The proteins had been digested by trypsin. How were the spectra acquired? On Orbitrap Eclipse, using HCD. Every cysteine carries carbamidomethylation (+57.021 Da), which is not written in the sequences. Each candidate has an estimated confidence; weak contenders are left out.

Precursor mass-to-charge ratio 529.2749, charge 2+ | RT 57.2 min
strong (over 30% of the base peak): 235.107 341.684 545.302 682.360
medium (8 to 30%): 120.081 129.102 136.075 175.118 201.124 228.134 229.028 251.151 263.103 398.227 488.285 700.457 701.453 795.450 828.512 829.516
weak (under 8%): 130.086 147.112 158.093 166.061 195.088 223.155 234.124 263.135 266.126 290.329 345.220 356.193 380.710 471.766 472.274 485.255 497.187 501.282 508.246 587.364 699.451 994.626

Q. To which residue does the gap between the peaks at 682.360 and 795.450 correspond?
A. The spacing of 113.090 matches leucine or isoleucine (L/I), whose residue mass is 113.084.

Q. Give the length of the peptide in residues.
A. Residue count: 9.

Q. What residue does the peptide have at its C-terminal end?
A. Arginine (R).

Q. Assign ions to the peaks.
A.
ion	m/z
y5	545.302
y6++	341.684
y6	682.360
a2	235.107
y1	175.118
b2	263.103
y7	795.450
immonium F	120.081
y7++	398.227
y4	488.285
internal LH	251.151
internal LH-CO	223.155
y8++	471.766
y1-NH3	158.093
internal HGA	266.126
internal HG	195.088

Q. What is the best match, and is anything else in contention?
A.
1. DFLHGALER: 0.99

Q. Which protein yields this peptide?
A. Protein unc-13 homolog A (UNC13A, Q9UPW8), residues 1162 to 1170.

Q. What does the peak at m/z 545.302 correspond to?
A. For m/z 545.302, the assignment is y5: the last 5 residues (GALER), charge 1+.

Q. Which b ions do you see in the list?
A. b2.

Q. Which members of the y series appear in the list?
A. y1, y4, y5, y6, y7 and y8.